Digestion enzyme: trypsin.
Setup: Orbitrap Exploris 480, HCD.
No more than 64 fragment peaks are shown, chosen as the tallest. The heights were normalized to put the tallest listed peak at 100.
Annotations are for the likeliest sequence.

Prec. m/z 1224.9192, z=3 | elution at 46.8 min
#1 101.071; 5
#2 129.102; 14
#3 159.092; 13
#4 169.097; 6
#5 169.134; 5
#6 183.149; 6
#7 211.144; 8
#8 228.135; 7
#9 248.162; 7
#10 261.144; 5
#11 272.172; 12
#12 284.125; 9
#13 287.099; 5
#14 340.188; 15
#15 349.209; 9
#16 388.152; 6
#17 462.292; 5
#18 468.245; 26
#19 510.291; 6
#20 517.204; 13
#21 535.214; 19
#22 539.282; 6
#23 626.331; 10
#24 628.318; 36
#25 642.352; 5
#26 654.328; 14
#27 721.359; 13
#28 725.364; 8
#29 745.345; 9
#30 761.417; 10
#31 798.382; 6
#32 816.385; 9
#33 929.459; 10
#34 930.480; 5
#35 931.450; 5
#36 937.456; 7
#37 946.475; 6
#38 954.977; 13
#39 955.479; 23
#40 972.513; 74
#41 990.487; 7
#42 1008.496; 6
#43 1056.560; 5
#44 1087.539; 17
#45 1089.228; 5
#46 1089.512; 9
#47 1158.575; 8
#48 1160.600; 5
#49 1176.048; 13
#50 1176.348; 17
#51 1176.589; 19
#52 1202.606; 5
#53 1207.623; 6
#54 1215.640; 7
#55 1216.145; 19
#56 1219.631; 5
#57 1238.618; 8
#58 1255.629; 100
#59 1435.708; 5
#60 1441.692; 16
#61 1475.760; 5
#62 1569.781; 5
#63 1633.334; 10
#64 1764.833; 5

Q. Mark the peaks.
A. 248.162 y2; 349.209 y3; 462.292 y4; 761.417 y7; 972.513 y9; 1087.539 y10; 1158.575 y11; 1255.629 y12; 628.318 y12(2+); 1441.692 y13; 721.359 y13(2+); 1569.781 y14; 954.977 y17(2+); 990.487 y18(2+); 287.099 b4; 388.152 b5; 535.214 b6; 745.345 b8; 816.385 b9; 1764.833 b19; 129.102 y1-H2O; 955.479 y9-NH3; 1238.618 y12-NH3; 946.475 y17-NH3(2+); 517.204 b6-H2O; 798.382 b9-H2O; 169.097 int. AP; 183.149 int. PL-CO; 211.144 int. PL; 284.125 int. PAD; 340.188 int. PLE; 468.245 int. PLEQ; 510.291 int. PLALD; 654.328 int. PLEQW; 101.071 immonium Q; 159.092 immonium W

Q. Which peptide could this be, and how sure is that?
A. GGGDTFPLALDSGSSLSMAPLEQWPADPNGNQLTTK - secure